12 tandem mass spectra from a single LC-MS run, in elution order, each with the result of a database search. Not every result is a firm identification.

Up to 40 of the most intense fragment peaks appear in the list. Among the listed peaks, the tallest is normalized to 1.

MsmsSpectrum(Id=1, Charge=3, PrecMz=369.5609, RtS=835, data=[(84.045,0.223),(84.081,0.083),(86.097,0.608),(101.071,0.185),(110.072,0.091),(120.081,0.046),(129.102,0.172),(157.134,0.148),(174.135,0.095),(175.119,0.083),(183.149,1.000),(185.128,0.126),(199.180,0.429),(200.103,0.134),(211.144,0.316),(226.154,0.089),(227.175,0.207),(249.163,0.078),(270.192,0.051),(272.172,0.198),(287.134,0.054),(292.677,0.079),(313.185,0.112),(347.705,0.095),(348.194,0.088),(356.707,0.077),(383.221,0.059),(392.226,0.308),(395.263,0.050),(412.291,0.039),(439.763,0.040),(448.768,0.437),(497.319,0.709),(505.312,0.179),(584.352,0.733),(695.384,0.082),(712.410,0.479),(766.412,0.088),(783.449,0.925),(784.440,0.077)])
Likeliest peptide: PLIAQSPKPR
How sure: firm
Source protein: NADP-dependent oxidoreductase domain-containing protein (SMACR_09251, A0A8S8ZJJ8)
Interpreted peaks: {"84.05": "immonium Q-NH3", "84.08": "immonium K-NH3", "86.10": "immonium L/I", "101.07": "immonium Q", "157.13": "internal-IA-CO", "175.12": "y1", "183.15": "a2", "185.13": "internal-IA", "199.18": "internal-LI-CO", "200.10": "internal-AQ", "211.14": "b2", "226.15": "internal-PK", "227.18": "internal-LI", "249.16": "y4^2+", "272.17": "y2", "287.13": "internal-AQS", "292.68": "y5^2+", "313.19": "internal-IAQ", "347.71": "y6-H2O^2+", "348.19": "y6-NH3^2+", "356.71": "y6^2+", "383.22": "y7-H2O^2+", "392.23": "y7^2+", "395.26": "b4", "439.76": "y8-H2O^2+", "448.77": "y8^2+", "497.32": "y4", "505.31": "y9^2+", "584.35": "y5", "695.38": "y6-NH3", "712.41": "y6", "766.41": "y7-NH3", "783.45": "y7"}

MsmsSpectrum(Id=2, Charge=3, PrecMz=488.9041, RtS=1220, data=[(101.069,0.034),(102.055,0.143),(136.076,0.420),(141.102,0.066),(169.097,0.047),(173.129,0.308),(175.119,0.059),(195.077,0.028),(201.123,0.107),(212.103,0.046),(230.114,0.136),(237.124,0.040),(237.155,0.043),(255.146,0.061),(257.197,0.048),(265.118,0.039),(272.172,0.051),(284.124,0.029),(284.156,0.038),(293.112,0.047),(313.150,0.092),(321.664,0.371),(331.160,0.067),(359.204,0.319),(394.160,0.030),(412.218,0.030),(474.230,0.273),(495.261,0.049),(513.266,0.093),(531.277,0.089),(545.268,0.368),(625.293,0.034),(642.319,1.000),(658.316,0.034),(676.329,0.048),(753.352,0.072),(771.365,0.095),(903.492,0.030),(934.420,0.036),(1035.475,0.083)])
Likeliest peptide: TVTQTYEPADSPR
How sure: firm
Source protein: Orotidine 5'-phosphate decarboxylase (SMACR_07225, A0A8S8ZL45)
Interpreted peaks: {"101.07": "immonium Q", "102.06": "immonium E", "136.08": "immonium Y", "141.10": "internal-PA-CO", "169.10": "internal-PA", "173.13": "a2", "175.12": "y1", "201.12": "b2", "212.10": "internal-TQ-H2O", "230.11": "internal-TQ", "237.12": "internal-TY-CO", "255.15": "y2-NH3", "265.12": "internal-TY", "272.17": "y2", "284.12": "internal-PAD", "293.11": "internal-YE", "313.15": "y6-NH3^2+", "321.66": "y6^2+", "331.16": "internal-TQT", "359.20": "y3", "394.16": "internal-TYE", "412.22": "b4-H2O", "474.23": "y4", "513.27": "b5-H2O", "531.28": "b5", "545.27": "y5", "625.29": "y6-NH3", "642.32": "y6", "676.33": "b6-H2O", "753.35": "y7-H2O", "771.37": "y7", "934.42": "y8", "1035.48": "y9"}

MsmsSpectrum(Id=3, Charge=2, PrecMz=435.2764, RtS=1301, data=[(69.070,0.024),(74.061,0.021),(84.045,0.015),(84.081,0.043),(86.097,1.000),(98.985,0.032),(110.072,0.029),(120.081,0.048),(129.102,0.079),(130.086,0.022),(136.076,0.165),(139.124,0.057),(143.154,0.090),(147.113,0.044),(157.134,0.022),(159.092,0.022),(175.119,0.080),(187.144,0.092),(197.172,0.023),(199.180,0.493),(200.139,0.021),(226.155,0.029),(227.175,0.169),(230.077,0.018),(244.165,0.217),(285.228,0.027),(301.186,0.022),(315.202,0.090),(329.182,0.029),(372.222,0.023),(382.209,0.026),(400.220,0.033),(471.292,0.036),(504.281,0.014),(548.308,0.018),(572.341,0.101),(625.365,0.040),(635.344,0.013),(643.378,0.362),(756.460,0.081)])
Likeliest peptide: ILATGVAPK
How sure: firm
Source protein: Catalase-peroxidase (katG, A0A8S8ZXI8)
Interpreted peaks: {"74.06": "immonium T", "84.08": "immonium K-NH3", "86.10": "immonium L/I", "129.10": "y1-H2O", "130.09": "y1-NH3", "147.11": "y1", "199.18": "a2", "226.16": "y2-H2O", "227.18": "b2", "244.17": "y2", "315.20": "y3", "329.18": "internal-ATGV", "471.29": "y5", "572.34": "y6", "625.37": "y7-H2O", "643.38": "y7", "756.46": "y8"}

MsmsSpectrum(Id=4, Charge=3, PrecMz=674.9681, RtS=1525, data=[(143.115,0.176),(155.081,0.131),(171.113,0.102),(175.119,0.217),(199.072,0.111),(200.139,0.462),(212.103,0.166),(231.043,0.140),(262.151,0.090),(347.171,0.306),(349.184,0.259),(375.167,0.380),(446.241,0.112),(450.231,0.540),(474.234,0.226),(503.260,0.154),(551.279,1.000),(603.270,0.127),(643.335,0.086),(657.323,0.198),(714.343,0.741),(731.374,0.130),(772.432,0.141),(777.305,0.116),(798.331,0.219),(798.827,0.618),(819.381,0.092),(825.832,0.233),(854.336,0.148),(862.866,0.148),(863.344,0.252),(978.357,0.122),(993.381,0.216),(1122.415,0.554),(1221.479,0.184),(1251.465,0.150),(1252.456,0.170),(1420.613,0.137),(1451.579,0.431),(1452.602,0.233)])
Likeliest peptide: VAKPGGYVEC(+305.07)YTTSSR
How sure: good
Interpreted peaks: {"155.08": "internal-PG", "171.11": "b2", "175.12": "y1", "200.14": "internal-AK", "212.10": "internal-PGG", "262.15": "y2", "349.18": "y3", "375.17": "internal-PGGY", "450.23": "y4", "474.23": "internal-PGGYV", "551.28": "y5", "714.34": "y6", "772.43": "b8", "777.31": "y11-NH3^2+", "854.34": "y13-NH3^2+", "1122.42": "y7", "1251.47": "y8"}

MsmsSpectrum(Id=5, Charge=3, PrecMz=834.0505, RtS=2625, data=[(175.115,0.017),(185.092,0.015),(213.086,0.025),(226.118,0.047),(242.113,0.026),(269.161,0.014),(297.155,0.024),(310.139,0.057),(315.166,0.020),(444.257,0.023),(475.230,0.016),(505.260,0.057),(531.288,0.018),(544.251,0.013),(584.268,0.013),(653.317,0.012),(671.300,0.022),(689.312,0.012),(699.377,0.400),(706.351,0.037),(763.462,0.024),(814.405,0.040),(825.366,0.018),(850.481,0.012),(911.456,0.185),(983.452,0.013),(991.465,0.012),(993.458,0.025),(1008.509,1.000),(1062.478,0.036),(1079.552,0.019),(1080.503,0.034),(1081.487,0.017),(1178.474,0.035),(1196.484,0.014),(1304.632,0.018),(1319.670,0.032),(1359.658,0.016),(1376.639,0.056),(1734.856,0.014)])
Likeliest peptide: TSTTGATS(+79.97)PGPASPGAAPPDPASPTAR
How sure: tentative
Close rivals: TSTTGATSPGPAS(+79.97)PGAAPPDPASPTAR (speculative); TSTTGAT(+79.97)SPGPASPGAAPPDPASPTAR (speculative); TS(+79.97)TTGATSPGPASPGAAPPDPASPTAR (speculative)
The site of the modification is ambiguous.
Interpreted peaks (top candidate): {"185.09": "internal-SP", "213.09": "internal-PD", "226.12": "internal-GPA", "242.11": "internal-SPG", "297.16": "internal-PGAA", "310.14": "internal-PPD", "444.26": "y4", "531.29": "y5", "689.31": "b8-H3PO4", "699.38": "y7", "814.41": "y8", "911.46": "y9", "1008.51": "y10", "1079.55": "y11", "1178.47": "b13-H2O", "1196.48": "b13"}

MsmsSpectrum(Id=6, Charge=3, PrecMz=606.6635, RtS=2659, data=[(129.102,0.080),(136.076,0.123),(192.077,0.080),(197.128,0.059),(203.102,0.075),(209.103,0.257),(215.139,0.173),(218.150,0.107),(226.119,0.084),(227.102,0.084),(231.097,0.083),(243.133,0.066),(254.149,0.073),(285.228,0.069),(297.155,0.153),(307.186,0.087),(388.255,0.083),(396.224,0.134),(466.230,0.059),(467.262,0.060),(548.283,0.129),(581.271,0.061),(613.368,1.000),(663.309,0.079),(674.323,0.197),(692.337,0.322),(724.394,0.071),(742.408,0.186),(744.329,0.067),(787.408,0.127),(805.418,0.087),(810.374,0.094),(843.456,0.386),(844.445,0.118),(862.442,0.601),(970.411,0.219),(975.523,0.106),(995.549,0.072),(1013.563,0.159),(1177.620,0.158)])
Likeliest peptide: AHPEIGSIGLTEPQAVAK
How sure: firm
Source protein: Glutathione reductase (SMACR_04094, A0A8S8ZM05)
Interpreted peaks: {"129.10": "y1-H2O", "197.13": "internal-LT-H2O", "203.10": "internal-TE-CO", "209.10": "b2", "215.14": "internal-LT", "218.15": "y2", "226.12": "internal-PQ", "227.10": "internal-PE", "231.10": "internal-TE", "243.13": "internal-EI", "297.16": "internal-PQA", "307.19": "y6^2+", "388.26": "y4", "396.22": "internal-PQAV", "467.26": "internal-PQAVA", "548.28": "b5", "613.37": "y6", "674.32": "b7-H2O", "692.34": "b7", "724.39": "y7-H2O", "742.41": "y7", "787.41": "b8-H2O", "805.42": "b8", "843.46": "y8", "862.44": "b9", "975.52": "b10", "995.55": "y10-H2O", "1013.56": "y10"}

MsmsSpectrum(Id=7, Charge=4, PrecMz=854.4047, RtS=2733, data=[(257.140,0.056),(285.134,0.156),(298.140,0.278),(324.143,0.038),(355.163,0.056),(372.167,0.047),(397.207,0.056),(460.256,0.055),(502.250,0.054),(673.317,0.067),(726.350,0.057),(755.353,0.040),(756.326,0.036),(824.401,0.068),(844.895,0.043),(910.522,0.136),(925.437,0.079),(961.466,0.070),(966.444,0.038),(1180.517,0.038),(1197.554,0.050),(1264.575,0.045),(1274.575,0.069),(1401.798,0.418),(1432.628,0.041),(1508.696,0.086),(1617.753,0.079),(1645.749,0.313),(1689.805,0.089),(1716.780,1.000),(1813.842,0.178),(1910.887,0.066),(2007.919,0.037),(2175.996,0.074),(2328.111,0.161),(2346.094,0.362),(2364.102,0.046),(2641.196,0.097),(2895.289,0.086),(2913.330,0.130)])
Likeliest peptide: HFSPLNQHPTDAYHAPPPPASTYNTGGGPAEVS
How sure: firm
Source protein: Ysc84 actin-binding domain-containing protein (SMACR_08560, A0A8S9A4L9)
Interpreted peaks: {"257.14": "a2", "285.13": "b2", "298.14": "internal-PAE", "355.16": "internal-GPAE", "372.17": "b3", "397.21": "internal-PAEV", "460.26": "internal-PPPPA", "502.25": "y5", "673.32": "y8", "824.40": "b7", "961.47": "b8", "1274.58": "b11", "1508.70": "b13", "1617.75": "a14", "1645.75": "b14", "1716.78": "b15", "1813.84": "b16", "1910.89": "b17", "2007.92": "b18", "2176.00": "b20", "2346.09": "b22-H2O", "2364.10": "b22", "2641.20": "b24", "2895.29": "b28-H2O", "2913.33": "b28"}

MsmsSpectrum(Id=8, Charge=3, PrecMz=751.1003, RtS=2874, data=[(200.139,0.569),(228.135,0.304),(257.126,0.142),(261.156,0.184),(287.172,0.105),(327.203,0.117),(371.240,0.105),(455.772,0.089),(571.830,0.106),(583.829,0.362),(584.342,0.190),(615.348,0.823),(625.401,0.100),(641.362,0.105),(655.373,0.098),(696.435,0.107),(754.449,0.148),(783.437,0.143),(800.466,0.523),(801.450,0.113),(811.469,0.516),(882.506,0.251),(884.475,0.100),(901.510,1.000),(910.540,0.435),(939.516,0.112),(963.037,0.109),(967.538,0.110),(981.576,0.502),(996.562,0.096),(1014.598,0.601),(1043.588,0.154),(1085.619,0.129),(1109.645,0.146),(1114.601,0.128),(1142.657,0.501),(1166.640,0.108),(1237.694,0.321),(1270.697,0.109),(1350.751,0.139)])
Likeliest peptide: NIVGK(+14.02)VADVAQGAITGKPASVNK
How sure: good
Source protein: General stress protein FMN-binding split barrel domain-containing protein (SMACR_00802, A0A8S8ZZU6)
Interpreted peaks: {"200.14": "a2", "228.14": "b2", "257.13": "internal-AQG", "261.16": "y2", "287.17": "internal-TGK", "327.20": "b3", "455.77": "b9^2+", "571.83": "y12^2+", "583.83": "b12^2+", "615.35": "y6", "625.40": "b6", "696.44": "b7", "783.44": "y8-NH3", "800.47": "y8", "811.47": "b8", "884.48": "y9-NH3", "901.51": "y9", "910.54": "b9", "963.04": "y20^2+", "981.58": "b10", "1014.60": "y10", "1085.62": "y11", "1109.65": "b11", "1142.66": "y12", "1166.64": "b12", "1237.69": "b13", "1270.70": "y13"}

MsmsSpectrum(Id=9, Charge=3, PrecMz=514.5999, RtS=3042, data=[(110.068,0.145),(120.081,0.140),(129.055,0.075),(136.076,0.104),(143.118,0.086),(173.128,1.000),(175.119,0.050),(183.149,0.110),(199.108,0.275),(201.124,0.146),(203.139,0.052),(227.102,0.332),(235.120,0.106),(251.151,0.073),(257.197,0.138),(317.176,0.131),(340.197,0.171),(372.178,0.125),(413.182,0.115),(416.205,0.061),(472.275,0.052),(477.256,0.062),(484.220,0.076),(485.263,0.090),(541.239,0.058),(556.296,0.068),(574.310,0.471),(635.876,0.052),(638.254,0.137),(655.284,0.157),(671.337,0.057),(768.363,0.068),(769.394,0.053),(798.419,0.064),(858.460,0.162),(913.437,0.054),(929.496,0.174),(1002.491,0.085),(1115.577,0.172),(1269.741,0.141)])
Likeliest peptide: SIPEWAGNLPHHIA
How sure: firm
Source protein: UDP-N-acetylglucosamine diphosphorylase (SMACR_12608, A0A8S9A7S6)
Interpreted peaks: {"173.13": "a2", "199.11": "internal-PE-CO", "201.12": "b2", "203.14": "y2", "227.10": "internal-PE", "235.12": "internal-PH", "251.15": "internal-HI", "340.20": "y3", "372.18": "internal-PHH", "413.18": "internal-PEW", "477.26": "y4", "484.22": "internal-PEWA", "485.26": "internal-LPHH", "541.24": "internal-PEWAG", "574.31": "y5", "655.28": "internal-PEWAGN", "671.34": "y12^2+", "858.46": "y8", "929.50": "y9", "1115.58": "y10"}

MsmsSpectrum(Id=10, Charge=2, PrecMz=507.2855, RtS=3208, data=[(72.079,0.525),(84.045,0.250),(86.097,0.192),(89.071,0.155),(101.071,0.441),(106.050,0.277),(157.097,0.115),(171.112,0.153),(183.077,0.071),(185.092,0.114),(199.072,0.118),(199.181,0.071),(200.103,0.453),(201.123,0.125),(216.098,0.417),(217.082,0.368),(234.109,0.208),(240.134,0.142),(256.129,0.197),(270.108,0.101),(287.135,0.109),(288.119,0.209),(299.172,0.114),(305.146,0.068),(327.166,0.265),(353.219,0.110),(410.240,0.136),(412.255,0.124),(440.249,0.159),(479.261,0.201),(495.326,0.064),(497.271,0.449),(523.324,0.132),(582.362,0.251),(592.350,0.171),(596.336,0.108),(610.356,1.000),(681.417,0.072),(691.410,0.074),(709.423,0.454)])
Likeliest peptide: SPAALGIVAQS
How sure: firm
Source protein: ATP citrate synthase (acl2, A0A8S8ZNP2)
Interpreted peaks: {"84.05": "immonium Q-NH3", "86.10": "immonium L/I", "101.07": "immonium Q", "106.05": "y1", "157.10": "a2", "171.11": "internal-LG", "185.09": "b2", "200.10": "internal-AQ", "216.10": "y2-H2O", "217.08": "y2-NH3", "234.11": "y2", "240.13": "internal-PAA", "256.13": "b3", "287.14": "y3-H2O", "288.12": "y3-NH3", "299.17": "a4", "305.15": "y3", "327.17": "b4", "353.22": "internal-PAAL", "410.24": "internal-PAALG", "412.26": "a5", "440.25": "b5", "479.26": "b6-H2O", "497.27": "b6", "523.32": "internal-PAALGI", "582.36": "a7", "592.35": "b7-H2O", "610.36": "b7", "691.41": "b8-H2O", "709.42": "b8"}

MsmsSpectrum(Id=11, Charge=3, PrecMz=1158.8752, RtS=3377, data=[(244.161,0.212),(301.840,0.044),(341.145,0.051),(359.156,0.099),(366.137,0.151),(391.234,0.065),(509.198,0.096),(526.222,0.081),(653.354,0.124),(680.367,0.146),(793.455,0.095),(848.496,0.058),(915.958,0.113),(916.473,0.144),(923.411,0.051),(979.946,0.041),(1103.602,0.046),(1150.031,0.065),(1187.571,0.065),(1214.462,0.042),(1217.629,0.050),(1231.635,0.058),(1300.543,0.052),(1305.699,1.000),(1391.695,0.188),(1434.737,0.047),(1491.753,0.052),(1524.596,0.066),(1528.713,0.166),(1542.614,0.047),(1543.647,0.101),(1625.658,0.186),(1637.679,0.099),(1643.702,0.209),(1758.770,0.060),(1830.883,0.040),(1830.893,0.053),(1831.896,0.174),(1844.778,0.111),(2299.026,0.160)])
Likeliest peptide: AHDAGQSSTTGSQAGDATPENGGAPGTTTGLSSLFPK isolated at M+1
How sure: tentative
Interpreted peaks: {"244.16": "y2", "341.15": "internal-PEN", "391.23": "y3", "526.22": "internal-PENGGA", "653.35": "y13^2+", "680.37": "y14-NH3^2+", "848.50": "y8", "915.96": "y19^2+", "1187.57": "y25^2+", "1305.70": "y13", "1524.60": "b17-H2O", "1542.61": "b17", "1625.66": "b18-H2O", "1643.70": "b18", "1830.89": "y19", "1831.90": "y19 isotope"}

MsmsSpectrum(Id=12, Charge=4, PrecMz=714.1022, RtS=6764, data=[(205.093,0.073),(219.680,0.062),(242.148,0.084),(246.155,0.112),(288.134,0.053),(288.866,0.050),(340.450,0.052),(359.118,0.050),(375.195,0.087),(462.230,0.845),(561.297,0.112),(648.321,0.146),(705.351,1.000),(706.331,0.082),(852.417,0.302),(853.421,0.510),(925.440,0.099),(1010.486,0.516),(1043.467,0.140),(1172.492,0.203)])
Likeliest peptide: VGDLSNEVNDEVLLQAFSAFGSVSEAR
How sure: good
Source protein: RRM domain-containing protein (SMACR_02147, A0A8S8ZV21)
Interpreted peaks: {"242.15": "internal-LQ", "246.16": "y2", "359.12": "internal-NDE", "375.20": "y3", "462.23": "y4", "561.30": "y5", "648.32": "y6", "705.35": "y7", "852.42": "y8", "1010.49": "y10", "1043.47": "b10", "1172.49": "b11"}

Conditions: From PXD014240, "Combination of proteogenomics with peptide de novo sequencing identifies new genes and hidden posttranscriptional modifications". Taxonomy: Sordaria macrospora. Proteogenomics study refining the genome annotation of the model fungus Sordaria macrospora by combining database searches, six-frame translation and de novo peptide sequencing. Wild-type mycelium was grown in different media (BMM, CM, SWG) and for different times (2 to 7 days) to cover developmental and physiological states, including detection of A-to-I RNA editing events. Recorded for this sample: strain: R19027 (wild type); genotype: wild type; genome: PRJNA391581; material: mycelium; time: 7 days; medium: BMM liquid medium; method: trypsin digestion, pH 8. Proteins were proteolysed with trypsin.